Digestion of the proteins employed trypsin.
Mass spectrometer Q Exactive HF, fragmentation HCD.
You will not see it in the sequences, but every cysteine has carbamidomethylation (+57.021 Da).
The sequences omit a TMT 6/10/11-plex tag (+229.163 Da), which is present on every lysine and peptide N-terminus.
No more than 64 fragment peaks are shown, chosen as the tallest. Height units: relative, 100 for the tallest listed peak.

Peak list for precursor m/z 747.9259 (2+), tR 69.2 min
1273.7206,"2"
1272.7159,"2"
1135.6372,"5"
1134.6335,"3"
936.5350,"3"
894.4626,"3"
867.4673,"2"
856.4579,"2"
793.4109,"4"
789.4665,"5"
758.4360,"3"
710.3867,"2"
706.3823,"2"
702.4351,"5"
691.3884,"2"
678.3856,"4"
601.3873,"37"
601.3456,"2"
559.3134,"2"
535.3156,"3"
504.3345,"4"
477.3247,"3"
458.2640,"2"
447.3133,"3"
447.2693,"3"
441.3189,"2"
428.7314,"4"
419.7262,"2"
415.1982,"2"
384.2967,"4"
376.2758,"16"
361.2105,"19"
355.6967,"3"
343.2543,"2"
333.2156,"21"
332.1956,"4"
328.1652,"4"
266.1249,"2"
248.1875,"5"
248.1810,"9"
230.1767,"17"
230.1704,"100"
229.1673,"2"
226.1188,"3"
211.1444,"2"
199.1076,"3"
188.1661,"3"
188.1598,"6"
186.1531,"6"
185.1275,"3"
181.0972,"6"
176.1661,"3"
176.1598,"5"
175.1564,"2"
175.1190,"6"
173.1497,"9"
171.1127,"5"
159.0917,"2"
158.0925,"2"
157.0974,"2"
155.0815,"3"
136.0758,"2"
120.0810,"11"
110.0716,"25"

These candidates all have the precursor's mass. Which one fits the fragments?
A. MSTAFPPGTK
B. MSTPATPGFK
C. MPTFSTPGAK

C
The number of matched b and y ions is 4 for A, 3 for B and 14 for C.

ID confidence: 99%
Assigned peaks: 230.1704 whole tag, 601.3873 y4, 333.2156 a1, 361.2105 b1, 376.2758 y1, 120.0810 immonium F, 789.4665 y6, 1135.6372 y9 M+1, 702.4351 y5, 678.3856 a4, 793.4109 b5, 504.3345 y3, 447.3133 y2, 1134.6335 y9, 226.1188 internal PGA, 936.5350 y7, 894.4626 b6, 559.3134 b3, 706.3823 b4, 458.2640 b2